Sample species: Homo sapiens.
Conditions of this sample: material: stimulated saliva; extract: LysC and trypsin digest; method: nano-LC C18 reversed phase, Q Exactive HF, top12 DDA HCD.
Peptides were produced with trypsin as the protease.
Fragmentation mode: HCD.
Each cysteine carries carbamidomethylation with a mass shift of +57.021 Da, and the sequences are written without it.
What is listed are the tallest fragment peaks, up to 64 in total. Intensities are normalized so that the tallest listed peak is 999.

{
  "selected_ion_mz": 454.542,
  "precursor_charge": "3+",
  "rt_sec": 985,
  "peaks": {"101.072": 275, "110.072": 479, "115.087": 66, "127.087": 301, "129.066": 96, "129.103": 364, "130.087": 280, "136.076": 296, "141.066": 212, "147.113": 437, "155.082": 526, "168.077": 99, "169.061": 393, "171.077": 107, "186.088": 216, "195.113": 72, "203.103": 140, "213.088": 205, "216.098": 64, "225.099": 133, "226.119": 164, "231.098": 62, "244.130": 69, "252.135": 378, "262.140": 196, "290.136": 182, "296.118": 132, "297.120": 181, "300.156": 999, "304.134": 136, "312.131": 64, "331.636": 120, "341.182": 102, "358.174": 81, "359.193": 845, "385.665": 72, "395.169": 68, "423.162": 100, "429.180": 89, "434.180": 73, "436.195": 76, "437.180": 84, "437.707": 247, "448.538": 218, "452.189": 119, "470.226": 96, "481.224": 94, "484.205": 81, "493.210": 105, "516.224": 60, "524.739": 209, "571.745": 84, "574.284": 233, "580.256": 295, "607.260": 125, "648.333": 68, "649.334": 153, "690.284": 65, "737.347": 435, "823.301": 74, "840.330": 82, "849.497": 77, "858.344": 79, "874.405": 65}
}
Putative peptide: QGQSSHYSQPDK
ID confidence: 0.99
PTMs: none | Matched intensity: 61% | Protein match: Repetin (RPTN, Q6XPR3) | Organism: Homo sapiens
Matched peaks: 147.113 -> y1+ +K, 262.140 -> y2+ +D, 359.193 -> y3+ +P, 244.130 -> y4++ +Q, 574.284 -> y5+ +S, 737.347 -> y6+ +Y, 874.405 -> y7+ +H, 437.707 -> y7++, 481.224 -> y8++ +S, 524.739 -> y9++ +S, 186.088 -> b2+ +QG, 129.103 -> y1-H2O+, 130.087 -> y1-NH3+, 341.182 -> y3-H2O+, 470.226 -> y4-NH3+, 516.224 -> y9-NH3++, 580.256 -> y10-NH3++, 168.077 -> b2-H2O+, 169.061 -> b2-NH3+, 297.120 -> b3-NH3+, 607.260 -> b6-H2O+, 304.134 -> b6-H2O++, 385.665 -> b7-H2O++, 858.344 -> b8-NH3+, 429.180 -> b8-H2O++, 493.210 -> b9-H2O++, 101.072 -> a1+, 448.538 -> parent-H2O+++, 213.088 -> PD internal, 216.098 -> QS internal, 225.099 -> SH internal, 226.119 -> QP internal, 312.131 -> SSH internal, 110.072 -> Imm-H, 136.076 -> Imm-Y